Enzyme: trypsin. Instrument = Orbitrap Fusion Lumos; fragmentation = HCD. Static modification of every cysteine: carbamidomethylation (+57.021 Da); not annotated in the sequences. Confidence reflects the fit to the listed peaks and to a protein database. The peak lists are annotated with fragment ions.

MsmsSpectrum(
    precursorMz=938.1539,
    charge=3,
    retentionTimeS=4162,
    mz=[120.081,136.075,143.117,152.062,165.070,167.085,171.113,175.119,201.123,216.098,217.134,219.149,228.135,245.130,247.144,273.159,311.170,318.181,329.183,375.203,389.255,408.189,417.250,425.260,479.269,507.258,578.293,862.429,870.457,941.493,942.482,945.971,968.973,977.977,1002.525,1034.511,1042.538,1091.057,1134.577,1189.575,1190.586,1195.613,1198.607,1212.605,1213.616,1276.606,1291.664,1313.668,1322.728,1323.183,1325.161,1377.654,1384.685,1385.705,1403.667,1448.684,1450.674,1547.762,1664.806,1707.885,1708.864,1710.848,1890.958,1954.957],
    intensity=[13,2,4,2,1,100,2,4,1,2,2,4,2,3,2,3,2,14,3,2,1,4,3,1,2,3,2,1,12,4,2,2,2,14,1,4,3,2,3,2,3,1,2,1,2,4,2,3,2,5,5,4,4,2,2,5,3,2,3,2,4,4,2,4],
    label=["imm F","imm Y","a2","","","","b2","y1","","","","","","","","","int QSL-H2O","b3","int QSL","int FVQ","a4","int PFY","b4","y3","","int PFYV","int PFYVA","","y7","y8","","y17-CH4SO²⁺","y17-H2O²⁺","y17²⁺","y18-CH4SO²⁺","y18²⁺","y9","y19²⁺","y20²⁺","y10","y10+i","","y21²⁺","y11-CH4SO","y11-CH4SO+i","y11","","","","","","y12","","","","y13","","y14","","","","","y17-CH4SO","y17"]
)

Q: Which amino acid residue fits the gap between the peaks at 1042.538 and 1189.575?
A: The observed gap, 147.037, agrees with the residue mass of methionine (M) with oxidation, 147.035.

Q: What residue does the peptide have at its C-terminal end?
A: Arginine (R).

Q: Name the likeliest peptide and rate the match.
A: GIFVQSLIPFYVATSM[+15.9949]TAPSNFLHR (0.99)

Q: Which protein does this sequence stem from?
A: Inactive hydroxysteroid dehydrogenase-like protein 1 (HSDL1, Q3SXM5), residues 240 to 264.

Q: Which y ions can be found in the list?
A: y1, y3, y7, y8, y9, y10, y11, y12, y13, y14, y17, y18, y19, y20 and y21.

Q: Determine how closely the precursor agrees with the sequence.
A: Expected m/z 938.1545; deviation -0.7 ppm.